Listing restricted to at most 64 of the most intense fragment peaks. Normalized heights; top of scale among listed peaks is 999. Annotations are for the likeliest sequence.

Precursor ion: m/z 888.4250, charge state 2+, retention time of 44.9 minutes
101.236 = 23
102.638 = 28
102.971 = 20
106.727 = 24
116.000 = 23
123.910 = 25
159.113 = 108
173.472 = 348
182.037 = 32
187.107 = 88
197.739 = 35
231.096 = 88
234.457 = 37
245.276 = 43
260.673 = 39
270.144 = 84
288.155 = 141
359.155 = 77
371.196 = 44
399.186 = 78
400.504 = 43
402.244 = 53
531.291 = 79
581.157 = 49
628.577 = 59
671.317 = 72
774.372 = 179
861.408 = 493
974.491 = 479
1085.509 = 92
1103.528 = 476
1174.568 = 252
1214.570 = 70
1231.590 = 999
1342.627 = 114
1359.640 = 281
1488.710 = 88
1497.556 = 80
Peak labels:
ion	m/z
y3	402.244
y4	531.291
y6	774.372
y7	861.408
y8	974.491
y9	1103.528
y10	1174.568
y11	1231.590
y12	1359.640
y13	1488.710
b2	187.107
b3	288.155
y9-H2O	1085.509
y11-NH3	1214.570
y12-NH3	1342.627
y12-H2O++	671.317
b3-H2O	270.144
b4-H2O	399.186
a2	159.113
internal TE	231.096
internal TEQ	359.155
First choice: SVTEQGAELSNEERNL
Match probability: 99%
Modified residues: none
Molecular formula: C71H118N22O31
Intensity explained: 82%
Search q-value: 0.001
From protein: 14-3-3 protein zeta/delta (YWHAZ, P63104)
Location: 28-43
Observed mass: 1774.835 Da
Stretches of unproven order: S1-V2, N11-E12, R14-L16

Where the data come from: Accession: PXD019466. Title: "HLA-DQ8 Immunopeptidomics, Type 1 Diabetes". Origin (species): Homo sapiens. Cells lysed, HLA-DQ purified with anti-DQ antibody (SPV-L3), peptides eluted with acetic acid, RP-HPLC fractionated, concatenated fractions analysed by nanoLC on Orbitrap Fusion, data-dependent acquisition. Recorded for this sample: material: B lymphoblastoid cells (EBV-transformed), HLA-DQ8 immunopurified peptides; extract: anti-HLA-DQ immunoaffinity, acid elution. No digest: the peptides were measured without adding a protease. MS used: Orbitrap Fusion.